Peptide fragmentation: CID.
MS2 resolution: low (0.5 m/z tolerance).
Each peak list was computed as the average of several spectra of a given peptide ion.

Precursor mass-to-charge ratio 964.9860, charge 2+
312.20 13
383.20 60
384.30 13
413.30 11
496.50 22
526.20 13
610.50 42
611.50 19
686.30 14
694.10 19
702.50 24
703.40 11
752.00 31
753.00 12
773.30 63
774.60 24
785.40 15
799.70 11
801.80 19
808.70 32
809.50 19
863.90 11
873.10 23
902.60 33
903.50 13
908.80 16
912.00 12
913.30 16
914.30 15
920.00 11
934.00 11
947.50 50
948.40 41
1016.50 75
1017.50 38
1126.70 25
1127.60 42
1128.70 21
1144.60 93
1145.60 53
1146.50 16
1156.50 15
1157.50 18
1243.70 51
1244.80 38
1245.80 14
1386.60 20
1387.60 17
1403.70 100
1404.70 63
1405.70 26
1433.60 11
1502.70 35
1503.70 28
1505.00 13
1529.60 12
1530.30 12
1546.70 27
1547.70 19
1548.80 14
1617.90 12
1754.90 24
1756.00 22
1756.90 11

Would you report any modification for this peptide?
Yes. To be listed: carbamidomethylation on C6.

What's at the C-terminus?
R, arginine.

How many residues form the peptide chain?
Its length is 16 residues.

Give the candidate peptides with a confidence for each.
1. IAEIVC(+57.02)VQNEYNIAHR 99%

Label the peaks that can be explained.
y2 312.20 | y3 383.20 | y4 496.50 | y5 610.50 | y6 773.30 | y7 902.60 | y8 1016.50 | y9 1144.60 | y10 1243.70 | y11 1403.70 | y11++ 702.50 | y12 1502.70 | y12++ 752.00 | y13++ 808.70 | y14++ 873.10 | y15++ 908.80 | b5 526.20 | b6 686.30 | b7 785.40 | b8 913.30 | b10 1156.50 | b12 1433.60 | b13 1546.70 | b14 1617.90 | b15 1754.90 | y11-NH3 1386.60 | y3 13C 384.30 | y5 13C 611.50 | y7 13C 903.50 | y8 13C 1017.50 | y9 13C 1145.60 | y10 13C 1244.80 | y11-NH3 13C 1387.60 | y11 13C 1404.70 | y12 13C 1503.70 | b13 13C 1547.70 | b15 13C 1756.00